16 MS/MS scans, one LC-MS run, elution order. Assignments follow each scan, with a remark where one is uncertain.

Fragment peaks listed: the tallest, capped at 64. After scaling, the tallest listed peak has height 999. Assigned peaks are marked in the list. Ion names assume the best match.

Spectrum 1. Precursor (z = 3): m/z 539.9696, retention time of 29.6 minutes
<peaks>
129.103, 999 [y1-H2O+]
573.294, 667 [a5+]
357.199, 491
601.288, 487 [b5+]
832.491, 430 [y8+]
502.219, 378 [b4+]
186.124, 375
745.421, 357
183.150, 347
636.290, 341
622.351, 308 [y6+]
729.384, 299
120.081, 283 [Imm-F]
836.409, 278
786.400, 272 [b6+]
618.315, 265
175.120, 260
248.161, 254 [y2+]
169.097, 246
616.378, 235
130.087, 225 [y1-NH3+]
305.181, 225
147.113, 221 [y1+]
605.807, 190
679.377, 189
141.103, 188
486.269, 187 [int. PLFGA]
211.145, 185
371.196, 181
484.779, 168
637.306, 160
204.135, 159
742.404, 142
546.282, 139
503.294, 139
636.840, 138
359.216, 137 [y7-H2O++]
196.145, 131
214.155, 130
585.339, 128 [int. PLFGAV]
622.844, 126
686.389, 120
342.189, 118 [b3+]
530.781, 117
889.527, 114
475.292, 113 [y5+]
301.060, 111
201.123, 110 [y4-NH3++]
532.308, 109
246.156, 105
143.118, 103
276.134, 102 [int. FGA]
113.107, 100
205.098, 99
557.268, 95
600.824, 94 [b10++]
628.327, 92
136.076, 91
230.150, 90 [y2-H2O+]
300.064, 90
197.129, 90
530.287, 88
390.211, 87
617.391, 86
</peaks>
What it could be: {"RGQC[Carbamidomethyl]VK[Carbamidomethyl]PLFGAVTK": 0.70, "another sequence or form": 0.30}

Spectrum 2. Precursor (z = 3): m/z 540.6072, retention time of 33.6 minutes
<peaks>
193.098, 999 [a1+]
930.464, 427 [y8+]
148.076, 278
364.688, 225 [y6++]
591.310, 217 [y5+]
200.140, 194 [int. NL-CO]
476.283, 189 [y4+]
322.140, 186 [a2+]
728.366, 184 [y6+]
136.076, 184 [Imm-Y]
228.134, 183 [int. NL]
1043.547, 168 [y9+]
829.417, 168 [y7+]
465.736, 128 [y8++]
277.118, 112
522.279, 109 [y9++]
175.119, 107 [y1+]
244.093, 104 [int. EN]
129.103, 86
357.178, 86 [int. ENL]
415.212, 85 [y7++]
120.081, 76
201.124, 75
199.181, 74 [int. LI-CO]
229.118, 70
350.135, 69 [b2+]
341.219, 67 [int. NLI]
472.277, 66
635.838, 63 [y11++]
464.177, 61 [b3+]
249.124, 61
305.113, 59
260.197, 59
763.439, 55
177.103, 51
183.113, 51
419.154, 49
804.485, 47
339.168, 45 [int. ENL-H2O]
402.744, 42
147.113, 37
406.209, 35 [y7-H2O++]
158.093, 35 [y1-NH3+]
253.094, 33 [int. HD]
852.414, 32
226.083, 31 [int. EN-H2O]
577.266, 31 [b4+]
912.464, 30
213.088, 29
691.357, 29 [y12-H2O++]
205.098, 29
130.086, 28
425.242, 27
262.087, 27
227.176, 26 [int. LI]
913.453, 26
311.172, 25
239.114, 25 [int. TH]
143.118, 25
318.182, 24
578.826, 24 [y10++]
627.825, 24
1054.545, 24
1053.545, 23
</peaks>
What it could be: {"[Carbamidomethyl]-YENLITTHDSTIR": 0.70, "another sequence or form": 0.30}

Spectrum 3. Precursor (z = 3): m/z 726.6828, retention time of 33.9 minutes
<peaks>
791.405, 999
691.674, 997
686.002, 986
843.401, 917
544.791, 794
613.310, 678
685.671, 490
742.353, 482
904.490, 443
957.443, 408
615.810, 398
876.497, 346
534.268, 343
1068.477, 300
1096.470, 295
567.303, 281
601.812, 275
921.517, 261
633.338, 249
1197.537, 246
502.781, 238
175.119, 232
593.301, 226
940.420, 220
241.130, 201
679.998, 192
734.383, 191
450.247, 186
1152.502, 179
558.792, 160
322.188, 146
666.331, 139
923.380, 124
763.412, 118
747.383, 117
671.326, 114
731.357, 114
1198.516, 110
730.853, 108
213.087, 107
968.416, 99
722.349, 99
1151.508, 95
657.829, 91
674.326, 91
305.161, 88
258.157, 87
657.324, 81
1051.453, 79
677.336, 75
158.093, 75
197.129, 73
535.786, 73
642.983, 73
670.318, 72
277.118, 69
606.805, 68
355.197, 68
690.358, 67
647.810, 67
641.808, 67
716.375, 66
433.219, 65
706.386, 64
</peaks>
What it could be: unassigned

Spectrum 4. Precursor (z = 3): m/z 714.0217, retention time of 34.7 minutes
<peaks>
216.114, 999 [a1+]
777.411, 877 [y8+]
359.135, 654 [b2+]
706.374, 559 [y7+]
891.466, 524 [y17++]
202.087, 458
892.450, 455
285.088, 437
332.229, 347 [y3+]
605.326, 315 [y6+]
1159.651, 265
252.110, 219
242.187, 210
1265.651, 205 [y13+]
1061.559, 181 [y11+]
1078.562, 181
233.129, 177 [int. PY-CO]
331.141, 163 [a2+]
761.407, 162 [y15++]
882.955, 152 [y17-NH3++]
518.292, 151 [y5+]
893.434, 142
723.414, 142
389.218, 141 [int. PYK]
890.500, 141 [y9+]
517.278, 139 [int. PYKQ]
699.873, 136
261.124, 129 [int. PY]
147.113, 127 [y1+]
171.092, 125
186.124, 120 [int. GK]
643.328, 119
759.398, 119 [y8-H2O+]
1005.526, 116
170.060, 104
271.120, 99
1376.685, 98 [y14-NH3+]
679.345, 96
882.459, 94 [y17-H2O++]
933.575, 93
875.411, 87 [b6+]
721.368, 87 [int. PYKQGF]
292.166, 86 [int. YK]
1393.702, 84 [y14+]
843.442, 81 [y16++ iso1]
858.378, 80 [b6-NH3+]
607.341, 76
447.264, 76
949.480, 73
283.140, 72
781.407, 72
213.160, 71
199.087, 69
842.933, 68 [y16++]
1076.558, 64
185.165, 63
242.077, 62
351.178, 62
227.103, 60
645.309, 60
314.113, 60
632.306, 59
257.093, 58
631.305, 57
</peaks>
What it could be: {"[Carbamidomethyl]-WDPYKQGFGNIATSADGKK": 0.70, "another sequence or form": 0.30}

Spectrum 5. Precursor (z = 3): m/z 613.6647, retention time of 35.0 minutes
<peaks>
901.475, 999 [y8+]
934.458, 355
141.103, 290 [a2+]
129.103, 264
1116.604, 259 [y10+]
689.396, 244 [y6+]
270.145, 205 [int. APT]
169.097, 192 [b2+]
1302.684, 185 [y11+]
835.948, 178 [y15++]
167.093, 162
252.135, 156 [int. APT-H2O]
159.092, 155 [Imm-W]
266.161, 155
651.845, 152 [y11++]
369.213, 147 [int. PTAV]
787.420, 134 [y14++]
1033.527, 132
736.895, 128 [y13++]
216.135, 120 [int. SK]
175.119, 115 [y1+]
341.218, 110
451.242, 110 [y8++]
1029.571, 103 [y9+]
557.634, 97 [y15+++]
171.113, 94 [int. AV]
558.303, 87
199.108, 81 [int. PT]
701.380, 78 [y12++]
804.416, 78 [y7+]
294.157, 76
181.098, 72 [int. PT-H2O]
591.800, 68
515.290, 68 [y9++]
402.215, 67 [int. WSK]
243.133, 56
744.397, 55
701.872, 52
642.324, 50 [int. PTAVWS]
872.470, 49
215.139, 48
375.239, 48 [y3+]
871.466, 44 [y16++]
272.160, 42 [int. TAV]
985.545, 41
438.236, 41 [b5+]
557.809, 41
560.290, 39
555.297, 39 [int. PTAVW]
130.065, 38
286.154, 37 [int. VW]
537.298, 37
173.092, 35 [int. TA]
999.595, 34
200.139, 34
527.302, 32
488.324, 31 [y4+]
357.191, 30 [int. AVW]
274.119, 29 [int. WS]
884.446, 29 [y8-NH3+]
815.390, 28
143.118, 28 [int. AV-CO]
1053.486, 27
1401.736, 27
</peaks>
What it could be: {"PAPTAVWSKPDSNLSIR": 0.99}

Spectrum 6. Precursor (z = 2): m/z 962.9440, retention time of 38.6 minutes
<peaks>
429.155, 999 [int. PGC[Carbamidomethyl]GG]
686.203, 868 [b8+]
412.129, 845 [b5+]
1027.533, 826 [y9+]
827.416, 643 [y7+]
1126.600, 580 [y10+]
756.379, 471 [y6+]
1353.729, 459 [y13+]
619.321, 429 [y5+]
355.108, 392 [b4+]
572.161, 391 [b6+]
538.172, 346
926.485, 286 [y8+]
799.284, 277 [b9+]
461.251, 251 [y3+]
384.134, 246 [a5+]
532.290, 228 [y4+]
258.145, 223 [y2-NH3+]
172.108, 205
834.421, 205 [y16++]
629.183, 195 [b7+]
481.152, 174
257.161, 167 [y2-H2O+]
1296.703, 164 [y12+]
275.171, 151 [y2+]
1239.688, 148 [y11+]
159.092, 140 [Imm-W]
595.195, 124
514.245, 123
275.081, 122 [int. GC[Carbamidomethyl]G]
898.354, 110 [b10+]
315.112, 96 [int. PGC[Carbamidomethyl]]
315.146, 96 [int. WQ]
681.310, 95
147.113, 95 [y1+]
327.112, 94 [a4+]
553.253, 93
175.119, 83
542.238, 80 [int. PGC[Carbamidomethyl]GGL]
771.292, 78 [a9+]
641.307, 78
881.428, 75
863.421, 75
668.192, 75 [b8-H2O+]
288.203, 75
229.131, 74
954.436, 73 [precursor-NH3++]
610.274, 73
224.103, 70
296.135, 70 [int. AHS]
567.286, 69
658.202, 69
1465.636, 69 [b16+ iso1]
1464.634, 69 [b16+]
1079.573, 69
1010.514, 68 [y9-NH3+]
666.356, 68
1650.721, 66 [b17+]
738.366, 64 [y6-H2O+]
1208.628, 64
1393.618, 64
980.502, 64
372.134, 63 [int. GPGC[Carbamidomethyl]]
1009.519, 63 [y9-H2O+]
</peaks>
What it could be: {"C[Pyro-carbamidomethyl]GGPGC[Carbamidomethyl]GGLVTVAHSAWQK": 0.70, "another sequence or form": 0.30}

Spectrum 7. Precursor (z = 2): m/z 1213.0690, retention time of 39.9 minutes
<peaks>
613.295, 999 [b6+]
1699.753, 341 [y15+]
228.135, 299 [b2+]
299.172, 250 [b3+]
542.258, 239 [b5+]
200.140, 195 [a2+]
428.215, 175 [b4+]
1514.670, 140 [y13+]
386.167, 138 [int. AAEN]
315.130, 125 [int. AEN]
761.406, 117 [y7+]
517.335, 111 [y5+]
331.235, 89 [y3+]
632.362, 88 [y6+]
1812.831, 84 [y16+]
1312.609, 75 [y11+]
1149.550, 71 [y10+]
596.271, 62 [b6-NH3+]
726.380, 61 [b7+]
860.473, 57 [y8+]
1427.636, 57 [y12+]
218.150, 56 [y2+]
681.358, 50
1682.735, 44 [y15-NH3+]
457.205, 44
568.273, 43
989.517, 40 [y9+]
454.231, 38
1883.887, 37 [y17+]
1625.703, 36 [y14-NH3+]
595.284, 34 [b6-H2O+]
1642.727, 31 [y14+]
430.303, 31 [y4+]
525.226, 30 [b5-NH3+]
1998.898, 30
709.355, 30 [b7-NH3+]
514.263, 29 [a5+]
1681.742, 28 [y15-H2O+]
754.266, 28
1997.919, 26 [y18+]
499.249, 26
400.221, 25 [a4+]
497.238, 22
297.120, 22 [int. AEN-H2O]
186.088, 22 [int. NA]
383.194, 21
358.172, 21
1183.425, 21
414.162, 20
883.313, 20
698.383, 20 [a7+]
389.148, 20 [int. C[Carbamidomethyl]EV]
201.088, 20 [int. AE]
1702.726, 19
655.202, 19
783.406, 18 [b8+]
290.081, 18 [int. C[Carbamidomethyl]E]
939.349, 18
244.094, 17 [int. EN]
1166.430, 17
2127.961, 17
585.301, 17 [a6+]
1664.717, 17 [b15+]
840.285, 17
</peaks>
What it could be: {"[Carbamidomethyl]-VAAENAIGQSDYC[Carbamidomethyl]EVEDSVLAK": 0.65, "another sequence or form": 0.35}

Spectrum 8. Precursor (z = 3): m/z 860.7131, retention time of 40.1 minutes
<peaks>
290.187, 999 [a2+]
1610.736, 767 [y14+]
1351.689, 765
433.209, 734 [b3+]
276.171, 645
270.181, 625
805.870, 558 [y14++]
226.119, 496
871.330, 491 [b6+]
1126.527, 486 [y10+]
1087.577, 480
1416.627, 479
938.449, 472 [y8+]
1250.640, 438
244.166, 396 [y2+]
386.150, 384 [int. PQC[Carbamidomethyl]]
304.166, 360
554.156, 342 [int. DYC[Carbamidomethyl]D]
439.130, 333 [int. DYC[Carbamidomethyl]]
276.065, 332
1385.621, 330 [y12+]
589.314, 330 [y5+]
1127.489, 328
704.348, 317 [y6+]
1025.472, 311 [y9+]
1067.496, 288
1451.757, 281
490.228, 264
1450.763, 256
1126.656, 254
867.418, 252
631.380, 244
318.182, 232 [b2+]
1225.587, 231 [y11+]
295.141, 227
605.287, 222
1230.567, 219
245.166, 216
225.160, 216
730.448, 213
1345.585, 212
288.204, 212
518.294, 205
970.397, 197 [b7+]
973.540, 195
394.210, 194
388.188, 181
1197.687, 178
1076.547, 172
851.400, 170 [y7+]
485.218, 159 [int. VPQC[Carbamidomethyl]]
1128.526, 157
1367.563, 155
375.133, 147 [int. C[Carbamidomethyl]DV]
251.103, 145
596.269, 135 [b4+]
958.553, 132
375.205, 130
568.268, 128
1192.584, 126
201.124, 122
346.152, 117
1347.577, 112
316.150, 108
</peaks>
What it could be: {"[Carbamidomethyl]-LFDYC[Carbamidomethyl]DVPQC[Carbamidomethyl]VTSSFDC[Carbamidomethyl]GKPK": 0.70, "another sequence or form": 0.30}

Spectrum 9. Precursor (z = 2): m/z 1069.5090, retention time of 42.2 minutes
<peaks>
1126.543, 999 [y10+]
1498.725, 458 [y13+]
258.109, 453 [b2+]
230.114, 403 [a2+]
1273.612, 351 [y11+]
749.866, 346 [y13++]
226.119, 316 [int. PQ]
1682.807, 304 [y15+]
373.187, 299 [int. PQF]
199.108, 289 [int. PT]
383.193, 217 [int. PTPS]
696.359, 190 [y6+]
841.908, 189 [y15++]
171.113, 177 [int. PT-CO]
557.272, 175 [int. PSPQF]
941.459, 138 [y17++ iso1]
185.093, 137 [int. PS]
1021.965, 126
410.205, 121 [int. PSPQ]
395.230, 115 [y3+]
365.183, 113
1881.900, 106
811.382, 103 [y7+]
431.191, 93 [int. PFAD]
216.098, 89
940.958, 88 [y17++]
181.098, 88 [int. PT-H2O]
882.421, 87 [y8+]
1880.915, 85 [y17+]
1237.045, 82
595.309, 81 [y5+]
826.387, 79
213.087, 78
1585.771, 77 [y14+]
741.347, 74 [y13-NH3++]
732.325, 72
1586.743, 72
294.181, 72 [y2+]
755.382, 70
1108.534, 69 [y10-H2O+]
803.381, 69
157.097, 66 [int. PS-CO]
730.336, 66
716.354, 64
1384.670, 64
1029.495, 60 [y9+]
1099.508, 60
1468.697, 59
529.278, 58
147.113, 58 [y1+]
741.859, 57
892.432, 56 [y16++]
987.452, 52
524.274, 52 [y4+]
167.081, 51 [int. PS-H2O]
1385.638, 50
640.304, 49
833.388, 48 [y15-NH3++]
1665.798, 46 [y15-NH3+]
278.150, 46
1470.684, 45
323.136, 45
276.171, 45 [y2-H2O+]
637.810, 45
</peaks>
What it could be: {"[Carbamidomethyl]-AEPTPSPQFPFADTAETFK": 0.70, "another sequence or form": 0.30}

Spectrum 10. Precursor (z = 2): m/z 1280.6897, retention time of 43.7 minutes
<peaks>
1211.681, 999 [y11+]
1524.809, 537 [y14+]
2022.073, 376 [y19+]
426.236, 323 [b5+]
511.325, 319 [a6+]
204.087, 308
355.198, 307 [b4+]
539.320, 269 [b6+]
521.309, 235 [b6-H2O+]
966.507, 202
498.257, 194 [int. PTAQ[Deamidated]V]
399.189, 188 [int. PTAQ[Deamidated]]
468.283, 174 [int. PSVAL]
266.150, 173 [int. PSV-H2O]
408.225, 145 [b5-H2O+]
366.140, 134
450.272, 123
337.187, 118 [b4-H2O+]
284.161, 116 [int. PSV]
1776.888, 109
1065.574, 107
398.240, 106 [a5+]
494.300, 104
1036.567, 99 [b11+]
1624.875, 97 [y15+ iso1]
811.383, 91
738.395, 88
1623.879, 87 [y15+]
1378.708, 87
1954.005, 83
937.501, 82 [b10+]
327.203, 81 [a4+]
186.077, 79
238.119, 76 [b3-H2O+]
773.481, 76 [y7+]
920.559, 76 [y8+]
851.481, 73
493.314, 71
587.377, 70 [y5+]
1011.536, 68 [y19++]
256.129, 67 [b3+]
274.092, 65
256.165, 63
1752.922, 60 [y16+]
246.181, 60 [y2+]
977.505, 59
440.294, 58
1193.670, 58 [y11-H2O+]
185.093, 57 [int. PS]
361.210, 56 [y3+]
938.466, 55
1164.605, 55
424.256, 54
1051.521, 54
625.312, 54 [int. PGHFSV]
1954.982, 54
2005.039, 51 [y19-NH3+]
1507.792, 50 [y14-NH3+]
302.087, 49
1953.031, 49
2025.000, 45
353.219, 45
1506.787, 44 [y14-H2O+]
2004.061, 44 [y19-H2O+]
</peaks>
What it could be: {"APSVALPTAQ[Deamidated]VPTDPGHFSVLLDVK": 0.98}

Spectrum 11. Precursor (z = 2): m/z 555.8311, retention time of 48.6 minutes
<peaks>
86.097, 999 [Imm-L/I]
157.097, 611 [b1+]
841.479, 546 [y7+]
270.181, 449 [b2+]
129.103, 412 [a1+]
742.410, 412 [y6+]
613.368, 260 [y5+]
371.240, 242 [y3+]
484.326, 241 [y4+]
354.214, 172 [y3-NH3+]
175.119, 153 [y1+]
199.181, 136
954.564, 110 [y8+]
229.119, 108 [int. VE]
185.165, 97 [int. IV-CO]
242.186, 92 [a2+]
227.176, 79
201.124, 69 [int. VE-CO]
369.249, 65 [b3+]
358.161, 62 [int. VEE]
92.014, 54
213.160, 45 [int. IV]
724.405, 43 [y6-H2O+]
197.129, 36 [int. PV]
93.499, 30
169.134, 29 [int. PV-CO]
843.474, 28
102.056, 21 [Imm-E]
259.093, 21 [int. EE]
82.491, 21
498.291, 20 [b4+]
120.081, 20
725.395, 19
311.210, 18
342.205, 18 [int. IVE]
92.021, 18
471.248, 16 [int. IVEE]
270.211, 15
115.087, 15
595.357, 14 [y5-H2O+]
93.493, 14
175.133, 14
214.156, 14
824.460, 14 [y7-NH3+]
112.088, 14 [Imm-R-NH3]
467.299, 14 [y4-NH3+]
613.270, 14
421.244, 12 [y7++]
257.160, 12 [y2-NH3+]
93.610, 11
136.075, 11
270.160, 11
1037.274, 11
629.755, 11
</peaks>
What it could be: {"[Carbamyl]-LIVEELPVR": 0.90}

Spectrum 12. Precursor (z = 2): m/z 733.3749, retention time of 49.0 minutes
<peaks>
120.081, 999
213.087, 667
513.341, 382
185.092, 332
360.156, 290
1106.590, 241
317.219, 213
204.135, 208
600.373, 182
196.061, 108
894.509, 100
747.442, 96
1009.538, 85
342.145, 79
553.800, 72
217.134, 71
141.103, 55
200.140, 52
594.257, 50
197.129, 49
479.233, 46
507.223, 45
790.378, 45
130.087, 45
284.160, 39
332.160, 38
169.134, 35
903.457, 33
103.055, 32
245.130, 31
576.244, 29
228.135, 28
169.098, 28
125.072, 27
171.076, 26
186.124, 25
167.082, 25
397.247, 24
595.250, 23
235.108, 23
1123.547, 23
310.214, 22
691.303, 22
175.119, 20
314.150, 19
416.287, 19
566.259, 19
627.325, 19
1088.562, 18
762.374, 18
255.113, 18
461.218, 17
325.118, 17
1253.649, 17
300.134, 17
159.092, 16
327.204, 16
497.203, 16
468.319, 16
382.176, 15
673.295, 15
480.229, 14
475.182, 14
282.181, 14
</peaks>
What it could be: no reliable match

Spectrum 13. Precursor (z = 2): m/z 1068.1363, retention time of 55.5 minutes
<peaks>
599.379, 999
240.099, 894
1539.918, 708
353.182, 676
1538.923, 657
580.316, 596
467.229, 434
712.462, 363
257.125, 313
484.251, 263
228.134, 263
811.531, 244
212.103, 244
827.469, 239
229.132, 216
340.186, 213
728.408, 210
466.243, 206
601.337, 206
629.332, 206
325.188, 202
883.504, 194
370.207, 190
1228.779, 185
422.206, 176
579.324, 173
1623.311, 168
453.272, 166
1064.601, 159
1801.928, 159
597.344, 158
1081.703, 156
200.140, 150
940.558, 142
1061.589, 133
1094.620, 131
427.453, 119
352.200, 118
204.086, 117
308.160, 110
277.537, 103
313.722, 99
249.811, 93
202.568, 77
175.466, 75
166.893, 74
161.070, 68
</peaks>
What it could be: none found

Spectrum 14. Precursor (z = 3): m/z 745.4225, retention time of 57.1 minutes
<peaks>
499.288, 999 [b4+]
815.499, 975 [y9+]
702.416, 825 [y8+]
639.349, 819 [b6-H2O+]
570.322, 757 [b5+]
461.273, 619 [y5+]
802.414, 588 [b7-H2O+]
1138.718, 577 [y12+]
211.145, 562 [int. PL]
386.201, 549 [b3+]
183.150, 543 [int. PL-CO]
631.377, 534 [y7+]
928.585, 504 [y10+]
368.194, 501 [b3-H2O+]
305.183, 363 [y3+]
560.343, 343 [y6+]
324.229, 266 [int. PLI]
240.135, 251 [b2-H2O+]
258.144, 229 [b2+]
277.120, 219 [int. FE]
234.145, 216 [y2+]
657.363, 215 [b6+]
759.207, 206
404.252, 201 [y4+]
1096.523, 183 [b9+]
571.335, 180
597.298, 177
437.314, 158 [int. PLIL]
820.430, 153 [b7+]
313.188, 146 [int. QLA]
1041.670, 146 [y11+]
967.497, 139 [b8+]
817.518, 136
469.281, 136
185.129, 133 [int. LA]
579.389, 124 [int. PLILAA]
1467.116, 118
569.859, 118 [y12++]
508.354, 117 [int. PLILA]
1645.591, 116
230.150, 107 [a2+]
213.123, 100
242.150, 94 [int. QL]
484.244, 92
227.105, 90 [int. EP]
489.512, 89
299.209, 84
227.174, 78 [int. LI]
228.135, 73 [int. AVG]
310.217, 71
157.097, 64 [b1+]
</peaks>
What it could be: {"[Carbamidomethyl]-VTQLASYFEPLILAAVGVASK": 0.90}

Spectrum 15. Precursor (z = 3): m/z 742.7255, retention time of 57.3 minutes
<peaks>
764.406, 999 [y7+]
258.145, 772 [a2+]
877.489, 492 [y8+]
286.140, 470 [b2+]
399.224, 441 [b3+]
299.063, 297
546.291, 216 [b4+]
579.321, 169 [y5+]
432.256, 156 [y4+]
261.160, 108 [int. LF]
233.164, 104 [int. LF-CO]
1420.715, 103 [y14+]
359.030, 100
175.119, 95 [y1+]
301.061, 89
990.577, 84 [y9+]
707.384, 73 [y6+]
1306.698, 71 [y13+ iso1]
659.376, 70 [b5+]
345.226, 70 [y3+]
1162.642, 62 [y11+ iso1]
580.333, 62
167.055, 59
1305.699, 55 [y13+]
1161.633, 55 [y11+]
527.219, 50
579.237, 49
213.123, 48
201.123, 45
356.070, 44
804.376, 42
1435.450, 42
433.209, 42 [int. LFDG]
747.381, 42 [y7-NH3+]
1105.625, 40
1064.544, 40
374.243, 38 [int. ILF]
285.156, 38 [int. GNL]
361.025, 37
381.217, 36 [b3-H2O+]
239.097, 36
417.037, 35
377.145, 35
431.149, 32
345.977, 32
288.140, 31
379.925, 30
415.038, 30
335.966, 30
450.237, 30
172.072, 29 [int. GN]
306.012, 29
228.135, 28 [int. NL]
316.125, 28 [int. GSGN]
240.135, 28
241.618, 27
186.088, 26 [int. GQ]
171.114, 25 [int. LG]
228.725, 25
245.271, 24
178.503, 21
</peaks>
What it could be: {"[Carbamidomethyl]-DILFLFDGSGNLLGQFSAVR": 0.70, "another sequence or form": 0.30}

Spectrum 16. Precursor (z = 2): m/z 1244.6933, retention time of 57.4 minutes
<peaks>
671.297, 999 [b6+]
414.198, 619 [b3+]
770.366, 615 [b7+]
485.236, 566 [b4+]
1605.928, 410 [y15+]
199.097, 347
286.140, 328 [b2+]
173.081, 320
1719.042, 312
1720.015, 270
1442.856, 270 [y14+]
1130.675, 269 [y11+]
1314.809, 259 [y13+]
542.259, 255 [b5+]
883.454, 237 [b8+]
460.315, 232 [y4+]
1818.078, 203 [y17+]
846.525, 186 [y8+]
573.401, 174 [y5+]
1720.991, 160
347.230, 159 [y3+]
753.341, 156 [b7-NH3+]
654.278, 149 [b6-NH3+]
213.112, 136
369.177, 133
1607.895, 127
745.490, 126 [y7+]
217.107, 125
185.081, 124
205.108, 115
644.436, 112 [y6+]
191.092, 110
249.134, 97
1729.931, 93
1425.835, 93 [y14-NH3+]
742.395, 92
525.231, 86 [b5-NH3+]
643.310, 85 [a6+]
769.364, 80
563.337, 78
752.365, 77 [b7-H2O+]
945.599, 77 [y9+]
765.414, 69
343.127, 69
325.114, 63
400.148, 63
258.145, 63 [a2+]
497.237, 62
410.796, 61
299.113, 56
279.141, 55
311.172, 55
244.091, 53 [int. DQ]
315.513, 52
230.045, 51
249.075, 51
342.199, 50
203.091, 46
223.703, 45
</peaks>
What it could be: {"[Carbamidomethyl]-LDQAGEVLYQALNAVTTAILTVK": 0.75, "another sequence or form": 0.25}

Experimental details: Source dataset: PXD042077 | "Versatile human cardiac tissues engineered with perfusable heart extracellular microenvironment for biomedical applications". Species of origin: Sus scrofa domesticus. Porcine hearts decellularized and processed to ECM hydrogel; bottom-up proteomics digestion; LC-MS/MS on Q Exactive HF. Conditions of this sample: material: decellularized heart extracellular matrix hydrogel. The sample was digested using trypsin. Mass spectrometer Q Exactive HF, fragmentation HCD.